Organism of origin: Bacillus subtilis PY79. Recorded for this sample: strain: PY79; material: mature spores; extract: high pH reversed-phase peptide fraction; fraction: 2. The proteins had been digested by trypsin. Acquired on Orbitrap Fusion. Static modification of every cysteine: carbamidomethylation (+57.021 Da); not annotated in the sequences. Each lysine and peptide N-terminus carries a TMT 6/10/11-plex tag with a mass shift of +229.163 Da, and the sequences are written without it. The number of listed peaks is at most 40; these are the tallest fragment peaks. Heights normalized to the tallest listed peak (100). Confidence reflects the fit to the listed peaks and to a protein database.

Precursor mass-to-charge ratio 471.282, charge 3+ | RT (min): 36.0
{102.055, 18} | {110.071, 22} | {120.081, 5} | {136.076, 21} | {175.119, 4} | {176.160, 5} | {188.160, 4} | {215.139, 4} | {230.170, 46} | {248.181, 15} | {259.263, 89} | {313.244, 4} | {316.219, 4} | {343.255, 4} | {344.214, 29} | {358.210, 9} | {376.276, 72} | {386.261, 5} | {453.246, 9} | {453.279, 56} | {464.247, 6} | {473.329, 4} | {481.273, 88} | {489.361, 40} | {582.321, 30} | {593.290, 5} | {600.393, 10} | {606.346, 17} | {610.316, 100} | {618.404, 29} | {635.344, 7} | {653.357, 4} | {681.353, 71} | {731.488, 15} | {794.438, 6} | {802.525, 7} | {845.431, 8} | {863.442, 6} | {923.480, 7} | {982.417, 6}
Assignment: NHEALEIK 99%
Theoretical neutral mass: 1410.8237 Da; Backbone bonds with an ion: 7 of 7; Source protein: Large ribosomal subunit protein uL10 (rplJ, P42923); Protein's organism: Bacillus subtilis
Interpreted peaks:
610.316,b3
481.273,b2
376.276,y1
681.353,b4
453.279,a2
230.170,tag ion
489.361,y2
582.321,a3
344.214,b1
618.404,y3
110.071,H immonium
102.055,E immonium
731.488,y4
600.393,y3-H2O
923.480,b6
802.525,y5
794.438,b5
464.247,b2-NH3
593.290,b3-NH3
316.219,a1
653.357,a4